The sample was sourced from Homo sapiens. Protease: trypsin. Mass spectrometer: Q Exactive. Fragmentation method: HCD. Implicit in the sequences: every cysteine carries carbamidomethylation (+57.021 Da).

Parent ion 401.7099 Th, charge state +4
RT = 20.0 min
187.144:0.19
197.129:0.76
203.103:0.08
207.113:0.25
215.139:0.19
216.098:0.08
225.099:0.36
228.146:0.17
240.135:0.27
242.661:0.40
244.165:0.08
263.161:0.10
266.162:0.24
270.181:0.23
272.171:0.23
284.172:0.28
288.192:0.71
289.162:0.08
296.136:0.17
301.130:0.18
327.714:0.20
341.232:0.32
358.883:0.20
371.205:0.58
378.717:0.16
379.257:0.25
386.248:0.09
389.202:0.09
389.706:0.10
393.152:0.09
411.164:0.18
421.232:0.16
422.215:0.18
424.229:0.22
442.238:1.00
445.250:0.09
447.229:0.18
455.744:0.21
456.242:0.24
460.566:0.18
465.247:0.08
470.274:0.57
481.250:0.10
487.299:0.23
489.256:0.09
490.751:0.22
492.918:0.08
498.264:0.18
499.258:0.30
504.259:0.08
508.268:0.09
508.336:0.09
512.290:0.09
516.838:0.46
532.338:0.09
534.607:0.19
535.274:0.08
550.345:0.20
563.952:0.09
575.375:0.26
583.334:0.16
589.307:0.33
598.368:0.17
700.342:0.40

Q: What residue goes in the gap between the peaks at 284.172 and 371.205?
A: The interval measures 87.033 and matches serine (S), residue mass 87.032.

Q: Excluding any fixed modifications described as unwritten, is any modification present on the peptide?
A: None to report.

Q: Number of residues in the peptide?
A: 14 residues in total.

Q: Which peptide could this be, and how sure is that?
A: RALEKNESSFASHK (almost certain)

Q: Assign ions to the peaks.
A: y4 at 442.238; y3 at 371.205; b4 at 470.274; y5 at 589.307; b3 at 341.232; b9-H2O^2 at 499.258; y2 at 284.172; y2-H2O at 266.162; b8-H2O^2+i at 456.242; y4-H2O at 424.229; b8-H2O^2 at 455.744; int(ASH) at 296.136; b5 at 598.368; b2 at 228.146; b7^2 at 421.232; b9^2 at 508.268

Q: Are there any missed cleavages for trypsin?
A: Count: 2. Location: after R1 and K5.

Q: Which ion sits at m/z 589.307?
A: It is y5 at m/z 589.307: the last 5 residues (FASHK), charge 1+.